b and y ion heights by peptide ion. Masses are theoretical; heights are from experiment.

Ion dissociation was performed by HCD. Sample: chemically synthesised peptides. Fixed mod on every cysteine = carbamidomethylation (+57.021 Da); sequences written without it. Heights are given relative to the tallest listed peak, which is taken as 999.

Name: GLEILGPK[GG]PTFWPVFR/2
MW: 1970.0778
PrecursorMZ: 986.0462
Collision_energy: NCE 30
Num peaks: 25
171.1128 270 b2
175.1190 60 y1
300.1554 679 b3
322.1874 70 y2
413.2395 509 b4
510.2979 90 b9++
518.3085 360 y4
526.3235 60 b5
583.3450 40 b6
646.3510 60 y9++
694.8773 490 y10++
704.3879 130 y5
723.3881 410 y11++
779.9301 220 y12++
836.4721 40 y13++
851.4563 50 y6
922.5356 90 b8
952.5040 30 y7
1049.5568 999 y8
1267.7045 20 b11
1291.6946 60 y9
1388.7473 360 y10
1445.7688 849 y11
1453.7838 30 b12
1558.8529 180 y12

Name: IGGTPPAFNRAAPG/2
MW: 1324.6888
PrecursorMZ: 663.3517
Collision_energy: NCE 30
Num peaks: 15
171.1128 40 b2
173.0921 190 y2
228.1343 40 b3
244.1292 20 y3
329.1819 60 b4
450.7379 80 y9++
499.2643 999 y10++
577.3093 20 b12++
585.3104 20 y6
732.3787 30 y7
803.4158 30 y8
900.4686 170 y9
997.5214 280 y10
1153.6113 60 b12
1212.6119 20 y13

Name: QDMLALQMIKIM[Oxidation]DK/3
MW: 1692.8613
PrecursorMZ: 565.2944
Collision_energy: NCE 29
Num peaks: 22
147.1128 101 y1
244.0928 121 b2
262.1397 40 y2
325.6807 10 y5++
375.1333 61 b3
382.2227 20 y6++
409.1751 61 y3
447.7430 61 y7++
511.7723 172 y8++
522.2592 151 y4
568.3143 434 y9++
603.8329 999 y10++
650.3542 222 y5
660.3749 404 y11++
672.3385 30 b6
725.8951 161 y12++
763.4382 202 y6
774.3851 10 b13++
894.4787 252 y7
1022.5373 91 y8
1135.6213 20 y9
1206.6584 10 y10

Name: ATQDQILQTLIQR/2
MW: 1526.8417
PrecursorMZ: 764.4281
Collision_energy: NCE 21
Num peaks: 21
173.0921 40 b2
175.1190 220 y1
301.1506 40 b3
303.1775 420 y2
416.1776 140 b4
416.2616 480 y3
529.3456 290 y4
544.2361 190 b5
630.3933 500 y5
657.3203 440 b6
678.3857 380 y11++
728.9095 90 y12++
758.4519 579 y6
770.4043 280 b7
871.5359 999 y7
898.4629 210 b8
984.6201 290 y8
999.5106 160 b9
1225.6787 220 b11
1227.7056 300 y10
1353.7373 50 b12

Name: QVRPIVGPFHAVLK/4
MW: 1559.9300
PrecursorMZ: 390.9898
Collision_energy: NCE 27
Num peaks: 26
147.1128 330 y1
228.1343 20 b2
260.1969 200 y2
271.1657 20 y7+++
284.1843 130 y5++
290.1728 20 y8+++
297.6897 20 b5++
357.7185 60 y6++
359.2653 90 y3
384.2354 20 b3
406.2449 400 y7++
430.3024 320 y4
434.7556 999 y8++
445.2750 100 y12+++
472.2821 20 b13+++
478.2978 110 y13+++
481.2881 120 b4
484.2898 210 y9++
540.8318 10 y10++
567.3613 310 y5
594.3722 110 b5
714.4297 230 y6
750.4621 20 b7
811.4825 70 y7
868.5040 170 y8
967.5724 10 y9

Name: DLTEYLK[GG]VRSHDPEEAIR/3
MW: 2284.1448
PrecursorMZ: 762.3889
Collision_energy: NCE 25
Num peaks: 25
175.1190 40 y1
229.1183 320 b2
330.1660 180 b3
359.2401 40 y3
459.2086 110 b4
488.2827 20 y4
605.3022 220 y10++
616.8353 20 b9++
622.2719 90 b5
654.8364 290 y11++
714.3781 999 y6
728.8808 130 b11++
735.3560 60 b6
775.9053 609 y12++
786.3943 809 b12++
829.4050 80 y7
832.4474 779 y13++
913.9790 919 y14++
963.9633 30 b15++
966.4639 30 y8
977.4938 40 b7
978.5003 719 y15++
1029.0242 879 y16++
1053.4960 60 y9
1056.0238 40 b17++

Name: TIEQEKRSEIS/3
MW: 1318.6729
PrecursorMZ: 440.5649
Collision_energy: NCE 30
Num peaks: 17
106.0499 200 y1
215.1390 240 b2
219.1339 60 y2
344.1816 20 b3
360.2060 20 y6++
424.7273 20 y7++
435.2086 130 y4
486.7591 390 b8++
488.7565 100 y8++
551.2804 120 b9++
553.2778 999 y9++
591.3097 50 y5
607.8224 20 b10++
609.8199 360 y10++
719.4046 80 y6
848.4472 100 y7
976.5058 30 y8

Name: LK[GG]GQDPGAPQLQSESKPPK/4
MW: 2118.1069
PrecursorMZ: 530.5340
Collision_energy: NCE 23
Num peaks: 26
328.6718 80 b5++
341.2183 30 y3
356.2292 20 b2
377.1981 30 b6++
405.7089 110 b7++
413.5628 420 y11+++
437.2419 20 y12+++
441.2274 180 b8++
488.5999 310 y14+++
507.2849 20 y9++
526.9423 10 y15+++
541.3093 30 b4
571.3142 20 y10++
619.8406 999 y11++
655.3591 60 y12++
656.3362 230 b5
658.3411 10 b18+++
669.3482 10 y18+++
683.8699 190 y13++
732.3963 240 y14++
772.4199 20 y7
789.9097 20 y15++
810.4105 100 b7
881.4476 140 b8
882.4498 60 y17++
1013.5626 10 y9

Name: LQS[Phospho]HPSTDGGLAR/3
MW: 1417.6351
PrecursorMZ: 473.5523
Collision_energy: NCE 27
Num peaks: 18
175.1190 70 y1
237.1452 20 y5++
242.1499 50 b2
246.1561 60 y2
345.1825 10 y7++
359.2401 30 y3
365.6496 40 b6++
416.2616 70 y4
437.2249 150 y9++
473.2831 999 y5
505.7543 40 y10++
546.2072 30 b4
588.3100 170 y6
653.2828 30 y12++
689.3577 130 y7
776.3897 90 y8
873.4424 150 y9
1060.4095 10 b10

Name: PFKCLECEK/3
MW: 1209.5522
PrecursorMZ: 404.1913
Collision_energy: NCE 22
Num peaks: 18
147.1128 80 y1
245.1284 40 b2
267.1307 50 b4++
323.6727 50 b5++
339.6600 10 y5++
373.2234 20 b3
388.1940 30 b6++
419.6753 30 y6++
436.1860 170 y3
468.2093 30 b7++
483.7228 270 y7++
532.7306 80 b8++
557.2570 999 y8++
565.2286 190 y4
646.3381 10 b5
678.3127 90 y5
775.3807 20 b6
838.3433 190 y6

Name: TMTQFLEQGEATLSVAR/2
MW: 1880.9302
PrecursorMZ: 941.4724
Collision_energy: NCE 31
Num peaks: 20
175.1190 150 y1
233.0954 280 b2
246.1561 150 y2
334.1431 130 b3
345.2245 70 y3
432.2565 190 y4
462.2017 60 b4
545.3406 80 y5
609.2701 110 b5
646.3882 140 y6
717.4254 290 y7
722.3542 30 b6
846.4680 110 y8
903.4894 799 y9
1031.5480 609 y10
1160.5906 999 y11
1273.6747 629 y12
1420.7430 430 y13
1548.8016 50 y14
1649.8494 40 y15

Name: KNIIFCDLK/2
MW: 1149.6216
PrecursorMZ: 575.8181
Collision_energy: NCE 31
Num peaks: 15
147.1128 378 y1
243.1452 189 b2
260.1969 877 y2
356.2292 270 b3
375.2238 162 y3
469.3133 216 b4
535.2545 391 y4
616.3817 81 b5
682.3229 904 y5
776.4124 40 b6
795.4069 999 y6
891.4393 513 b7
908.4910 702 y7
1004.5234 94 b8
1022.5339 958 y8

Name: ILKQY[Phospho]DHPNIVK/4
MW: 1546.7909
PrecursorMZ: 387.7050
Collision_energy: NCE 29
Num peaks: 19
147.1128 999 y1
227.1754 80 b2
246.1812 360 y2
285.6841 669 y5++
354.2136 100 y6++
359.2653 130 y3
441.2149 569 y10+++
473.3082 290 y4
478.9095 819 y11+++
489.7259 50 b7++
533.2419 160 y8++
570.3610 999 y5
595.2737 519 b9++
597.2712 310 y9++
661.3187 360 y10++
707.4199 80 y6
822.4468 50 y7
841.3856 40 b6
1065.4764 40 y8